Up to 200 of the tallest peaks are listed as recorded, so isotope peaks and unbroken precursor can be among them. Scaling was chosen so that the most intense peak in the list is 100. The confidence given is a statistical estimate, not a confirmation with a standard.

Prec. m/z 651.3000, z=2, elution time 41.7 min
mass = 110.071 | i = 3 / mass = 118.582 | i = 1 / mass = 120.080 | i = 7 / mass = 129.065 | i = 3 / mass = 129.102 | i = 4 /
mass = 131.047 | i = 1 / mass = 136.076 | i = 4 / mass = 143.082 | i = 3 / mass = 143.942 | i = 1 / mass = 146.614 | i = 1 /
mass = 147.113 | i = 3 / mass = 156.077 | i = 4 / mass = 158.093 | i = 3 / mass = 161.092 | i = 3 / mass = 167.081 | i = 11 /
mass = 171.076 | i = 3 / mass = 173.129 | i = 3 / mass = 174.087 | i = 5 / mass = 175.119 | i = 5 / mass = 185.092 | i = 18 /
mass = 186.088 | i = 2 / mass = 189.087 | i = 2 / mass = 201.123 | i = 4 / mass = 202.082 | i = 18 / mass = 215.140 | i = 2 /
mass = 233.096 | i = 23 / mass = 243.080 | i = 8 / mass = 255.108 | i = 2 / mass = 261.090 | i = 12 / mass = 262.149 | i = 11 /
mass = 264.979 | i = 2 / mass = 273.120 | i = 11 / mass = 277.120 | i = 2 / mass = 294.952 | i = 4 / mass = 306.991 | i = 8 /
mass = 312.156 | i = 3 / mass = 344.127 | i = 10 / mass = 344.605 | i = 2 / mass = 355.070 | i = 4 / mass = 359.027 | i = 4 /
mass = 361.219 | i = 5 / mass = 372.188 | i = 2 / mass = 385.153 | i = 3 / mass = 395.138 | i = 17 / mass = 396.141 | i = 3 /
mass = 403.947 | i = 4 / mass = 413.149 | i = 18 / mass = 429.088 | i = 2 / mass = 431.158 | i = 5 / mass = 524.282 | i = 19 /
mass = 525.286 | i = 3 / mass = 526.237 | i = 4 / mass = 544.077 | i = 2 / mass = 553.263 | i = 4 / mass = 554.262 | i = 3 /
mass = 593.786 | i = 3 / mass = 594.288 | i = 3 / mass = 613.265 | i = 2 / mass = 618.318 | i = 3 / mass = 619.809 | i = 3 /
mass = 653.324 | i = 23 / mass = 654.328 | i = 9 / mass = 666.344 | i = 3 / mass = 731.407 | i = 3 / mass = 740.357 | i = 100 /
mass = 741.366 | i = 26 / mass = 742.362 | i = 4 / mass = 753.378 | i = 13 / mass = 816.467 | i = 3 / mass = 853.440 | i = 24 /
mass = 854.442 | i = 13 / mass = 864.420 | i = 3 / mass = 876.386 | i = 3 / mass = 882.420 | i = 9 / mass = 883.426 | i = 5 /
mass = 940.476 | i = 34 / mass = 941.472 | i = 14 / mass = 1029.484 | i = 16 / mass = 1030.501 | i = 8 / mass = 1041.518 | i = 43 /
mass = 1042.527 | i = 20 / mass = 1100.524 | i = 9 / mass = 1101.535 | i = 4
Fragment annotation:
- y6+, 740.357
- y9+, 1041.518
- y8+, 940.476
- y6+ 13C, 741.366
- y7+, 853.440
- a2+, 233.096
- y5+, 653.324
- y9+ 13C, 1042.527
- y4+, 524.282
- y8+ 13C, 941.472
- y7+ 13C, 854.442
- b2+, 261.090
- y2+, 262.149
- b3-H2O+, 344.127
- y5+ 13C, 654.328
- b2-H2O+, 243.080
- y1+, 175.119
- b4-H2O+, 431.158
- y3+, 361.219
- SL internal, 201.123
- immonium Y, 136.076
- SL-CO internal, 173.129
- TS-CO internal, 161.092
- TS-H2O internal, 171.076
- y4+ 13C, 525.286
- y1-NH3+, 158.093
- TS internal, 189.087
Hits:
1) EMTSLSEYVSR (0.90)
Molecular formula: C54H88N14O21S
Mass error: -8.8 ppm
Intensity explained: 60%
Measured neutral mass: 1300.585 Da

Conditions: Species of origin: Homo sapiens. Fragment ions were generated by HCD.